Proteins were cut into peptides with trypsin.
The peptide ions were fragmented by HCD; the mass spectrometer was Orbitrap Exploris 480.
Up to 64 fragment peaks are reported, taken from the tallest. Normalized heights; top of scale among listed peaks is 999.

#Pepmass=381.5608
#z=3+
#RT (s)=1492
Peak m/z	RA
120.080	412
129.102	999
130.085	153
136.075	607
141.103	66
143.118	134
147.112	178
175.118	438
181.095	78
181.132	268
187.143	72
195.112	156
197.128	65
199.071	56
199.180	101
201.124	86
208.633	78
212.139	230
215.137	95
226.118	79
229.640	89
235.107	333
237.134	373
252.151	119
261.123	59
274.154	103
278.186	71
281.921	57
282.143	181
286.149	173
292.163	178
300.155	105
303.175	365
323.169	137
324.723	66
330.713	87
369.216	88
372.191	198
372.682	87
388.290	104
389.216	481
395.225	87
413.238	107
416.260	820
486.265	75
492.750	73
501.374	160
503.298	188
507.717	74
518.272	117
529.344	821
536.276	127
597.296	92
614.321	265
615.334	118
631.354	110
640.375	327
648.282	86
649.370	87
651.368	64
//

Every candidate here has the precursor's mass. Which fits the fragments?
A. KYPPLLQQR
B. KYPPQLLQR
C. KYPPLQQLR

Result: B, KYPPQLLQR.

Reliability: very high
Marked peaks: 136.075 is imm(Y), 175.118 is y1, 195.112 is b3²⁺, 208.633 is y3²⁺, 226.118 is int(PQ), 261.123 is int(YP), 274.154 is b2-H2O, 286.149 is y2-NH3, 292.163 is b2, 303.175 is y2, 323.169 is int(PPQ), 369.216 is y6-NH3²⁺, 372.191 is b3-NH3, 389.216 is b3, 416.260 is y3, 486.265 is b4, 529.344 is y4, 597.296 is b5-NH3, 614.321 is b5, 640.375 is y5-NH3